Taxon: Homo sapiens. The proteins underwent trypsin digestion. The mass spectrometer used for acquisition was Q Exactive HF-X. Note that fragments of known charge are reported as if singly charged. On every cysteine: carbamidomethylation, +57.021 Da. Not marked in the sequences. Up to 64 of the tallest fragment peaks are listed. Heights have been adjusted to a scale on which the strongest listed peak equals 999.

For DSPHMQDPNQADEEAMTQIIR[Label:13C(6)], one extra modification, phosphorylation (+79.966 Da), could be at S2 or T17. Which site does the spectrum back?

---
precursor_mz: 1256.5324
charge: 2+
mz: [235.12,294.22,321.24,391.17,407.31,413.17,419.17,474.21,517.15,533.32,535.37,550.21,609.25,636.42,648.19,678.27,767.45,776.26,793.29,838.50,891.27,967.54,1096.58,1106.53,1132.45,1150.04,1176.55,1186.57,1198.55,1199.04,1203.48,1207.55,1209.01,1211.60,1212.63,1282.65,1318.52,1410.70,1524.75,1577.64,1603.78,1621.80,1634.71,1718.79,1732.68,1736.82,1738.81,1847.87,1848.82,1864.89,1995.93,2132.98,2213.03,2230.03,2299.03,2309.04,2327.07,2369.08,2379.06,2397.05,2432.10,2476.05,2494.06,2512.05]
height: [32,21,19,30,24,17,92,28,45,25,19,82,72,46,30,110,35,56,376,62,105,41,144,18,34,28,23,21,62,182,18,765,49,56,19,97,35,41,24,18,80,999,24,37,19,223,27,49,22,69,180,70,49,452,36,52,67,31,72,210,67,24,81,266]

The modification is on S2: DS[Phospho]PHMQDPNQADEEAMTQIIR[Label:13C(6)]. A modification at S2 accounts for y14 at 1621.80, y15 at 1736.82 and y19 at 2230.03, whereas one at T17 does not.

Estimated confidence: 0.99
Peak annotations: 294.22 is y2 | 407.31 is y3 | 535.37 is y4 | 636.42 is y5 | 767.45 is y6 | 838.50 is y7 | 967.54 is y8 | 1096.58 is y9 | 1211.60 is y10 | 1282.65 is y11 | 1410.70 is y12 | 1524.75 is y13 | 1621.80 is y14 | 1736.82 is y15 | 1864.89 is y16 | 1995.93 is y17 | 2132.98 is y18 | 2230.03 is y19 | 2397.05 is y20 | 1199.04 is y20 2+ | 517.15 is b4 | 648.19 is b5 | 776.26 is b6 | 891.27 is b7 | 1603.78 is y14-H2O | 1718.79 is y15-H2O | 1847.87 is y16-NH3 | 2213.03 is y19-NH3 | 1106.53 is y19-H2O 2+ | 2299.03 is y20-H3PO4 | 2379.06 is y20-H2O | 1150.04 is y20-H3PO4 2+ | 419.17 is b4-H3PO4 | 550.21 is b5-H3PO4 | 678.27 is b6-H3PO4 | 793.29 is b7-H3PO4 | 1132.45 is b10-H3PO4 | 1203.48 is b11-H3PO4 | 1318.52 is b12-H3PO4 | 1207.55 is precursor-H3PO4 2+ | 2512.05 is precursor | 235.12 is int PH | 609.25 is int PHMQD